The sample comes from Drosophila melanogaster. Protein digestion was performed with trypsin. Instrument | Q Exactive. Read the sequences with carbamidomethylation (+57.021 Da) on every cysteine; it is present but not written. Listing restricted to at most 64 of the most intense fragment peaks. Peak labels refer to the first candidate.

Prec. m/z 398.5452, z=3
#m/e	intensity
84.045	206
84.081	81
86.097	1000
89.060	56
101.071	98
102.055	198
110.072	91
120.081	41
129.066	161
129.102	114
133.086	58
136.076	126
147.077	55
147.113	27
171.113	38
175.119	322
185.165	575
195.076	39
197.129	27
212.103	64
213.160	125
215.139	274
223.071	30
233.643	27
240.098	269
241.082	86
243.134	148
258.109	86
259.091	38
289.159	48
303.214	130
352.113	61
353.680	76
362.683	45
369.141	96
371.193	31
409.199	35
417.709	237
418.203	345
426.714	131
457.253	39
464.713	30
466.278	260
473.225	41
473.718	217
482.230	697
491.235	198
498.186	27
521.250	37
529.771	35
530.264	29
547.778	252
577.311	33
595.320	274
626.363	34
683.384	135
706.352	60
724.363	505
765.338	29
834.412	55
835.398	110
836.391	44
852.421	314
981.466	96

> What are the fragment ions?
175.119,y1
303.214,y2
466.278,y3
233.643,y3²⁺
595.320,y4
724.363,y5
362.683,y5²⁺
852.421,y6
426.714,y6²⁺
981.466,y7
491.235,y7²⁺
547.778,y8²⁺
213.160,b2
577.311,y4-H2O
289.159,y4-H2O²⁺
706.352,y5-H2O
353.680,y5-H2O²⁺
834.412,y6-H2O
835.398,y6-NH3
417.709,y6-H2O²⁺
418.203,y6-NH3²⁺
482.230,y7-H2O²⁺
185.165,a2
215.139,internal LE-CO
240.098,internal EQ-H2O
241.082,internal EE-H2O
243.134,internal LE
258.109,internal EQ
259.091,internal EE
371.193,internal LEQ
84.045,Imm-E-H2O
84.081,Imm-K-NH3
86.097,Imm-L/I
101.071,Imm-Q
102.055,Imm-E
136.076,Imm-Y

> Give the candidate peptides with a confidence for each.
1) VLEQEEYKR 99%

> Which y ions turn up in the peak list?
y1, y2, y3, y4, y5, y6, y7 and y8.

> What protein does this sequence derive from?
RH59876p (Mhc-RB, B8A423), residues 494 to 502; it is shared, with other genes numbering 1.

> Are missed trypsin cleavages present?
The chain stayed uncut after K8, which makes 1.

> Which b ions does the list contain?
b2.